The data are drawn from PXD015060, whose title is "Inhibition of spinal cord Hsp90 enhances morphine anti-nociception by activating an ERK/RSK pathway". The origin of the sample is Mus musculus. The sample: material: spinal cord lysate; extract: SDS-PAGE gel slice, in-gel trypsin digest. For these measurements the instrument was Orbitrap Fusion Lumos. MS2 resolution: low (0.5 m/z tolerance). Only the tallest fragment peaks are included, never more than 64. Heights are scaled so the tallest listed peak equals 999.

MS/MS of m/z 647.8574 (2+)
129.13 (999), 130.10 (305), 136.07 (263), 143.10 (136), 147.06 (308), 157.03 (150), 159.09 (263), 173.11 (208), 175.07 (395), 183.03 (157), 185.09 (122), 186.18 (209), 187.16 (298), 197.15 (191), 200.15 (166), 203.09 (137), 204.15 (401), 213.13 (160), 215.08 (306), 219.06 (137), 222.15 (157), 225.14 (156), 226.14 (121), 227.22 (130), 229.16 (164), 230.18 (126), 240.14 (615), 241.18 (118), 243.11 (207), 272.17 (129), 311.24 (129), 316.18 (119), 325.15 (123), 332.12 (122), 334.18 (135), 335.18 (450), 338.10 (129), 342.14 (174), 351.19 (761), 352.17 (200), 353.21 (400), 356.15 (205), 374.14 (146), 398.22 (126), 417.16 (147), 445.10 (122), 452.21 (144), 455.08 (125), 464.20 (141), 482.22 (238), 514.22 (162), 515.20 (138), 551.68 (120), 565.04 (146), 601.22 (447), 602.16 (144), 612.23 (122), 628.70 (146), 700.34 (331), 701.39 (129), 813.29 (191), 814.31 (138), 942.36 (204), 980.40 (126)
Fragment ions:
* 147.06 = y1 +K
* 204.15 = y2 +G
* 351.19 = y3 +F
* 514.22 = y4 +Y
* 601.22 = y5 +S
* 700.34 = y6 +V
* 813.29 = y7 +L
* 942.36 = y8 +E
* 240.14 = b2 +(-h2o)-EK
* 353.21 = b3 +L
* 482.22 = b4 +E
* 129.13 = y1-H2O
* 186.18 = y2-H2O
* 334.18 = y3-NH3
* 222.15 = b2-H2O
* 335.18 = b3-H2O
* 464.20 = b4-H2O
* 325.15 = a3
* 136.07 = Imm-Y
* 352.17 = y3 13C
* 602.16 = y5 13C
* 701.39 = y6 13C
Suggested sequence: (-h2o)-EKLELVSYFGK
P(correct): 99%
Modified residues: dehydration on the N-terminus
Elemental formula: C62H95N13O17
Theoretical neutral mass: 1293.6969 Da
Mass error: +2.6 ppm
Protein match: 2',3'-cyclic-nucleotide 3'-phosphodiesterase (Cnp, P16330)
Location: 233-243
Taxon: Mus musculus